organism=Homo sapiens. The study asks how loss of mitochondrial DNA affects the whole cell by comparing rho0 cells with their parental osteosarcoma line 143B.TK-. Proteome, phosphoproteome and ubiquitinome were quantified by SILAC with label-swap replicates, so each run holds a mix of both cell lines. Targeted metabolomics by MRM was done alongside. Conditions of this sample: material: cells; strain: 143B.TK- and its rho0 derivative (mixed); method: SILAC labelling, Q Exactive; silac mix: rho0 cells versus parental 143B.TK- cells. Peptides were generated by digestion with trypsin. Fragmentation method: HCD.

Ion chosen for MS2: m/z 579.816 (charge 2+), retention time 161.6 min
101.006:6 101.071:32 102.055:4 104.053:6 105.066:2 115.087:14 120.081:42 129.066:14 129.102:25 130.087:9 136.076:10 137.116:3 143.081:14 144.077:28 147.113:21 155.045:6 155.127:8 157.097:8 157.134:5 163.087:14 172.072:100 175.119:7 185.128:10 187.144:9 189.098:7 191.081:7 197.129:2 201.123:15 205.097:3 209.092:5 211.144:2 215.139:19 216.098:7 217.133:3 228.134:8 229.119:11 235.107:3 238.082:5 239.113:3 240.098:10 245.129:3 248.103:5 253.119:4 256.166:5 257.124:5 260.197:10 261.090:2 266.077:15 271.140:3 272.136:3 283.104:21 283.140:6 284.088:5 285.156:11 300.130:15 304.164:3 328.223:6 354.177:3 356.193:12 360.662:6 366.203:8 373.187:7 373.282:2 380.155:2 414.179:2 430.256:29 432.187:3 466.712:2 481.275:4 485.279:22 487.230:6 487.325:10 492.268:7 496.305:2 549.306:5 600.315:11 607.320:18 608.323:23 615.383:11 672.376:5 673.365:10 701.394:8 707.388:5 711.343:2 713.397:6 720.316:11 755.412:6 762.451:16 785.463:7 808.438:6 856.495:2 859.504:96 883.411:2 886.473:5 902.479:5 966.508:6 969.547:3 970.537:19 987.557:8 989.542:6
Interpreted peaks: 172.07 (b1), 859.50 (y7), 120.08 (Imm-F), 101.07 (Imm-Q), 430.26 (y7^2), 144.08 (a1), 129.10 (y1-H2O), 147.11 (y1), 283.10 (b2-NH3), 970.54 (y8-NH3), 762.45 (y6), 300.13 (b2), 356.19 (int(QNL)), 600.32 (int(PFQNL)), 615.38 (y5), 260.20 (y2), 487.33 (y4), 130.09 (y1-NH3), 987.56 (y8), 228.13 (int(NL)), 373.19 (int(QPF)), 713.40 (int(PFQNLL)), 487.23 (int(PFQN)), 272.14 (a2), 217.13 (int(PF-CO)), 245.13 (int(PF)), 373.28 (y3), 380.16 (b3-NH3)
Leading candidate: [Carbamyl]-QQPFQNLLK
Probability correct: 99%
PTMs: carbamylation on the N-terminus
Elemental formula: C52H83N15O15
Theoretical neutral mass: 1157.6193 Da
Bond coverage: 8 of 8